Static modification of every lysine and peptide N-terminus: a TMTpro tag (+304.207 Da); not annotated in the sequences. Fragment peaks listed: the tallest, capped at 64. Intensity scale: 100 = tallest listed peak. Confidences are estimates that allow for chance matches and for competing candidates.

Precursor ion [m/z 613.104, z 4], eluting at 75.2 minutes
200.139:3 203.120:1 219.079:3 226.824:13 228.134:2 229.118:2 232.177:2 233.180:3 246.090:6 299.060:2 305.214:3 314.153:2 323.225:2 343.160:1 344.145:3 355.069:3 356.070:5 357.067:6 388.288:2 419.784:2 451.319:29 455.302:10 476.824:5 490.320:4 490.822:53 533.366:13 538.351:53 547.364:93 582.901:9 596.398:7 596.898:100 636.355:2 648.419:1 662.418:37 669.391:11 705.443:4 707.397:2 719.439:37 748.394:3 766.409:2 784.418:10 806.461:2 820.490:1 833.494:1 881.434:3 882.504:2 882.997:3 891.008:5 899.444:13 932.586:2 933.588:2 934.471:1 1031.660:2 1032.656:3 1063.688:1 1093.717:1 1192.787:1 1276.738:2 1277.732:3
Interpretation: KTAALVMNIDDMSK
Assignment confidence: very high, 99%
PTMs: only the fixed ones
Calculated mass: 2448.3902 Da
Precursor neutral mass: 2448.387 Da
Residues whose order the peaks leave open: K1-T2
Fragment matches: y1 = 451.319, y2 = 538.351, y3 = 669.391, y4 = 784.418, y5 = 899.444, b2 2+ = 419.784, b3 2+ = 455.302, b4 2+ = 490.822, b5 = 1093.717, b5 2+ = 547.364, b6 = 1192.787, b6 2+ = 596.898, b7 2+ = 662.418, b8 2+ = 719.439, b10 2+ = 833.494, b11 2+ = 891.008, y4-H2O = 766.409, y5-H2O = 881.434, int NI-CO = 200.139, int MS = 219.079, int NI = 228.134, int ID = 229.118, int MN = 246.090, int NID = 343.160, int IDD = 344.145, cleaved tag = 305.214
Probable second peptide in the scan: AWDAWVVAGHAPVR, 3+, precursor 613.67. Ions: y6 = 636.355, y7 = 707.397, b4 = 748.394, y8 = 806.461, b5 = 934.471

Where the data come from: Enzyme: trypsin. Instrument for these spectra: Orbitrap Fusion Lumos.